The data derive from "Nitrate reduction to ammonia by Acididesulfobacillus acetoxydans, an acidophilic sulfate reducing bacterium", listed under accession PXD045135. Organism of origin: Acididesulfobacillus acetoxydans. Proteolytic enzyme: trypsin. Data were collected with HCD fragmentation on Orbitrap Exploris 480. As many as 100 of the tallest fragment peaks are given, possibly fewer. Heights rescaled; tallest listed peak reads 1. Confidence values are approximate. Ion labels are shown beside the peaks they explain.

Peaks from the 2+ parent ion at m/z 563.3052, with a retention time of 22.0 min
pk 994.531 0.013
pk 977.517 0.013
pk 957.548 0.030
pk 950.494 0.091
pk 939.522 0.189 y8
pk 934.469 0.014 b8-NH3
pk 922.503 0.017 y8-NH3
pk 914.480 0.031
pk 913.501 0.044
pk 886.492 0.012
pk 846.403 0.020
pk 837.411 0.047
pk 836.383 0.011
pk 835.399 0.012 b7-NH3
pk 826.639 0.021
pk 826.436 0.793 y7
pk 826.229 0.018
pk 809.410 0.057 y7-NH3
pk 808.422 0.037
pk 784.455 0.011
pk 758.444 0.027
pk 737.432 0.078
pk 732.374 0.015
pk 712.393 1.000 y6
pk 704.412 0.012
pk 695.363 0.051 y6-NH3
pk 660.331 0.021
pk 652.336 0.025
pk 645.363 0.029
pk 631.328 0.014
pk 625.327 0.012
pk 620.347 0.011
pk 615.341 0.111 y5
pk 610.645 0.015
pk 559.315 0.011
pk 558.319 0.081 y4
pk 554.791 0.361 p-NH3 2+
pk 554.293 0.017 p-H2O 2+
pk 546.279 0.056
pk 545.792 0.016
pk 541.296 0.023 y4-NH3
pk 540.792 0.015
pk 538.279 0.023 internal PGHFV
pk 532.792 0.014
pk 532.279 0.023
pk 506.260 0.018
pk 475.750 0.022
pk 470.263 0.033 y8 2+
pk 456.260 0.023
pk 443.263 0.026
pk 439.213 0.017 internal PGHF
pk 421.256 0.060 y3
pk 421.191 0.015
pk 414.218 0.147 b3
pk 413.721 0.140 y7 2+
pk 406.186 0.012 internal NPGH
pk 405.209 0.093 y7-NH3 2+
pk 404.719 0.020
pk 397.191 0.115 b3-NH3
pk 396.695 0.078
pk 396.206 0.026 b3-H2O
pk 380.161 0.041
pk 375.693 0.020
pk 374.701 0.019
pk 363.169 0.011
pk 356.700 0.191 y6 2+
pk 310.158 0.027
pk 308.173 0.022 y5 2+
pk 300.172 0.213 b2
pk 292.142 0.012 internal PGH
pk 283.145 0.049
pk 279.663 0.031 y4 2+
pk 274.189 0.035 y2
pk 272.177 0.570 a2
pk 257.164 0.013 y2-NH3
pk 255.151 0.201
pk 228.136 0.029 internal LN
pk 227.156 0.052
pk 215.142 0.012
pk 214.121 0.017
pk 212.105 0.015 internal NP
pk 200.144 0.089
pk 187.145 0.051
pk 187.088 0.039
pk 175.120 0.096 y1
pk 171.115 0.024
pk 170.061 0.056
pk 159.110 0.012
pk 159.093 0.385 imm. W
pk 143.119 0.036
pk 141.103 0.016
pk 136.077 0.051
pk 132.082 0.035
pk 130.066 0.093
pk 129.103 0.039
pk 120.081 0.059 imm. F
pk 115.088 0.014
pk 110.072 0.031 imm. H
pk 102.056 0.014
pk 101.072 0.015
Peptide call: WLNPGHFVR (0.99)
Mods: none
Calculated monoisotopic mass: 1124.5879 Da
Error: +7.0 ppm
Bonds covered: 8 of 8
Taxon: Acididesulfobacillus acetoxydans
Precursor neutral mass: 1124.596 Da